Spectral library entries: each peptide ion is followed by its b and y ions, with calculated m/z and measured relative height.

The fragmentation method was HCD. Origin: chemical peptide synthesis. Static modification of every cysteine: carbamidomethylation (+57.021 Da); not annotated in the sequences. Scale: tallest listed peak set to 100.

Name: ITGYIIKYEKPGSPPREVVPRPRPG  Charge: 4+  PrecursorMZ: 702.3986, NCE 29
173.092 = 15 (y2)
215.139 = 23 (b2)
435.224 = 31 (b4)
439.272 = 8 (y8²⁺)
533.302 = 23 (y15³⁺)
548.308 = 23 (b5)
576.001 = 38 (y16³⁺)
619.015 = 15 (y17³⁺)
673.369 = 77 (y18³⁺)
716.068 = 77 (y19³⁺)
753.762 = 100 (y20³⁺)
791.457 = 54 (y21³⁺)
799.450 = 46 (y15²⁺)
864.818 = 62 (y23³⁺)
898.501 = 38 (y24³⁺)
928.018 = 15 (y17²⁺)
965.525 = 8 (b17²⁺)
1009.550 = 15 (y18²⁺)
1073.598 = 8 (y19²⁺)

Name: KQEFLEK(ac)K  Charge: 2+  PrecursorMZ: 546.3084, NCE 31
147.113 = 51 (y1)
257.161 = 19 (b2)
317.218 = 100 (y2)
353.710 = 2 (y5²⁺)
386.203 = 12 (b3)
446.261 = 49 (y3)
473.256 = 28 (b7²⁺)
482.261 = 4 (y7²⁺)
533.272 = 9 (b4)
559.345 = 37 (y4)
646.356 = 12 (b5)
706.413 = 56 (y5)
775.398 = 28 (b6)
835.456 = 77 (y6)
945.504 = 39 (b7)
963.515 = 70 (y7)

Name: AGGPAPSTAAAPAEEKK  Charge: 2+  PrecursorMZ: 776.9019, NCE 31
147.113 = 3 (y1)
186.087 = 1 (b3)
275.208 = 7 (y2)
283.140 = 24 (b4)
354.177 = 34 (b5)
404.250 = 7 (y3)
451.230 = 4 (b6)
508.275 = 1 (y10²⁺)
533.293 = 3 (y4)
538.262 = 3 (b7)
551.791 = 2 (y11²⁺)
600.317 = 41 (y12²⁺)
604.330 = 2 (y5)
635.836 = 1 (y13²⁺)
639.310 = 2 (b8)
684.362 = 8 (y14²⁺)
701.383 = 51 (y6)
710.347 = 3 (b9)
712.873 = 8 (y15²⁺)
741.383 = 4 (y16²⁺)
772.420 = 19 (y7)
781.384 = 4 (b10)
843.457 = 22 (y8)
852.421 = 7 (b11)
914.494 = 17 (y9)
1015.542 = 15 (y10)
1102.574 = 14 (y11)
1199.627 = 100 (y12)
1270.664 = 9 (y13)
1278.596 = 2 (b15)

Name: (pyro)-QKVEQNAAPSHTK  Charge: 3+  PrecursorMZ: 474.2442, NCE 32
147.113 = 3 (y1)
240.134 = 11 (b2)
248.160 = 7 (y2)
285.156 = 43 (y5²⁺)
298.656 = 3 (b5²⁺)
320.674 = 10 (y6²⁺)
339.203 = 12 (b3)
355.677 = 6 (b6²⁺)
385.219 = 12 (y3)
391.196 = 8 (b7²⁺)
468.245 = 14 (b4)
472.251 = 16 (y4)
569.304 = 100 (y5)
596.304 = 9 (b5)
640.341 = 22 (y6)
710.347 = 12 (b6)
781.384 = 5 (b7)
825.421 = 1 (y8)

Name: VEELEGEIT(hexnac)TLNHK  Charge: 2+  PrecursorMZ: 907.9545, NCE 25
147.113 = 7 (y1)
229.118 = 81 (b2)
284.172 = 21 (y2)
358.161 = 100 (b3)
398.215 = 35 (y3)
471.245 = 64 (b4)
511.299 = 19 (y4)
600.288 = 55 (b5)
612.346 = 47 (y5)
657.309 = 22 (b6)
729.378 = 8 (y11²⁺)
786.352 = 41 (b7)
793.899 = 7 (y12²⁺)
899.436 = 35 (b8)
916.473 = 35 (y6)
1029.557 = 39 (y7)
1215.622 = 96 (y9)
1344.664 = 92 (y10)